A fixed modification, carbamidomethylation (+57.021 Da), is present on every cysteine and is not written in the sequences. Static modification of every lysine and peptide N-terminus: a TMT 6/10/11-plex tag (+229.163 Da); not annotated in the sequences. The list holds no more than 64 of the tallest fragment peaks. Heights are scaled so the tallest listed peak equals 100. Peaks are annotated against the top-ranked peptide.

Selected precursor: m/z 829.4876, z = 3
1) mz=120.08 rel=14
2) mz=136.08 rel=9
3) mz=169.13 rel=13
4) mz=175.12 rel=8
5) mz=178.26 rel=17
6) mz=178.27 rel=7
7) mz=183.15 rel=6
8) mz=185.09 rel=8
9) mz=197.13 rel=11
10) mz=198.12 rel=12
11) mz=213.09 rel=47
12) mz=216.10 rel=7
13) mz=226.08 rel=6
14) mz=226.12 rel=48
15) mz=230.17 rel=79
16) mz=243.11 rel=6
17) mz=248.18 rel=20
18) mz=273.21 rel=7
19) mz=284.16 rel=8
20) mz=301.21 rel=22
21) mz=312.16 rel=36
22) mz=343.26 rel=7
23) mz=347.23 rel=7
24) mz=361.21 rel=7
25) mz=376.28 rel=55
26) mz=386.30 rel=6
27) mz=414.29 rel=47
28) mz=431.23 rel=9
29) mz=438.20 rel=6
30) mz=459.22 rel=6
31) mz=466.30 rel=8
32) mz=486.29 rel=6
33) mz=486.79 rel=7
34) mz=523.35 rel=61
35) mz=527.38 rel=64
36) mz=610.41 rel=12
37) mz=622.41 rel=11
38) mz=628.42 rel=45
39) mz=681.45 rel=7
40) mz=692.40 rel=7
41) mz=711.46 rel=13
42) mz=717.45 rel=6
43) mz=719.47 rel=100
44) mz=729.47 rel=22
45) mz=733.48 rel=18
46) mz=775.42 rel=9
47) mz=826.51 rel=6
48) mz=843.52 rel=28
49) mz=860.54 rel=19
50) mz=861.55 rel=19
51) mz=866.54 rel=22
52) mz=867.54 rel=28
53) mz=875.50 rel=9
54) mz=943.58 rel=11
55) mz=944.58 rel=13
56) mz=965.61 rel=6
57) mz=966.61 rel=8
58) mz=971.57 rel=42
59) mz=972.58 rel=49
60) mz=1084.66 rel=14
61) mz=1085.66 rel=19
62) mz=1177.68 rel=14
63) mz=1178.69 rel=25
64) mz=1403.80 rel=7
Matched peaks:
120.08: F immonium
169.13: internal PV-CO
185.09: internal PD-CO
197.13: internal PV
198.12: internal PQ-CO
213.09: internal PD
216.10: internal TN
226.12: internal PQ
230.17: cleaved tag
243.11: internal NQ
273.21: a1
301.21: b1
312.16: internal PDV
376.28: y1
386.30: a2
414.29: b2
438.20: internal PQPD
459.22: internal PDVF
523.35: y2
527.38: b3
610.41: b4-H2O
622.41: y3
628.42: b4
711.46: b5-H2O
719.47: y4
729.47: b5
843.52: b6
866.54: y5
943.58: a7
944.58: a7 isotope
965.61: y6
971.57: b7
972.58: b7 isotope
1084.66: b8
1085.66: b8 isotope
1177.68: y8
Suggested sequence: ALLTTNQLPQPDVFPVFK
Probability correct: 0.99
Molecular formula: C112[13C]8H190N24[15N]2O30
Calculated mass: 2485.4350 Da
Backbone bonds with an ion: 15 of 17
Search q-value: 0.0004
Source protein: Apoptosis antagonizing transcription factor (Aatf, A0A8C2LHT3)
Organism: Cricetulus griseus
Observed mass: 2485.441 Da

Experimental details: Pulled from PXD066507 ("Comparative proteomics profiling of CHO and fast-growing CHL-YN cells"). Source species: Cricetulus griseus. Sample details: tmt channels: CHO-K1-IgG cells, CHL-YN-IgG cells, lung tissue (triplicates); fraction: 24. Proteolytic enzyme: trypsin. MS2 spectra: HCD, acquired on Orbitrap Fusion Lumos.